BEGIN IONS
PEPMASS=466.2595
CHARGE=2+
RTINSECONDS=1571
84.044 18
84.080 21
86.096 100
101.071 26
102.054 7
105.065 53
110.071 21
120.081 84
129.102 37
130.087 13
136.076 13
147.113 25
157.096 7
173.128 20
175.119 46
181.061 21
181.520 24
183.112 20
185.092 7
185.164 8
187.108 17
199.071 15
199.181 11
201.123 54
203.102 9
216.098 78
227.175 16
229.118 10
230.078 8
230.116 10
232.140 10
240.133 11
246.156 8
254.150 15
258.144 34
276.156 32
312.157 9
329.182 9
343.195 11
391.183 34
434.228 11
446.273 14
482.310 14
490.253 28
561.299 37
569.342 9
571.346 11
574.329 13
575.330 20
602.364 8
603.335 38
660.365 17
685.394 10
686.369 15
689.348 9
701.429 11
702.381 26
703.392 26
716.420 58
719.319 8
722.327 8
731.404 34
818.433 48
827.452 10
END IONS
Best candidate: SQLLVDEK
How sure: high, 99%
Other possibilities: nothing close
Precursor mass error: +2.4 ppm
Explained intensity: 41%
Species: Toxoplasma gondii
Assignments:
* 84.044 = E-H2O immonium
* 84.080 = K-NH3 immonium
* 86.096 = L/I immonium
* 101.071 = Q immonium
* 102.054 = E immonium
* 129.102 = y1-H2O
* 130.087 = y1-NH3
* 147.113 = y1
* 199.071 = b2-NH3
* 216.098 = b2
* 258.144 = y2-H2O
* 276.156 = y2
* 312.157 = b3-NH3
* 329.182 = b3
* 391.183 = y3
* 490.253 = y4
* 603.335 = y5
* 716.420 = y6
* 827.452 = y7-NH3

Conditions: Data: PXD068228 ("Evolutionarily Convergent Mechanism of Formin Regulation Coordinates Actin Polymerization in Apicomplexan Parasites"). Sample origin: Toxoplasma gondii ME49. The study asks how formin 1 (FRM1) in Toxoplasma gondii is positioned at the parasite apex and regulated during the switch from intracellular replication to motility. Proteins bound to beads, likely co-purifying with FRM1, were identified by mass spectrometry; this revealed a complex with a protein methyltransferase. Digestion was done with trypsin. The measurements were made on Orbitrap Eclipse.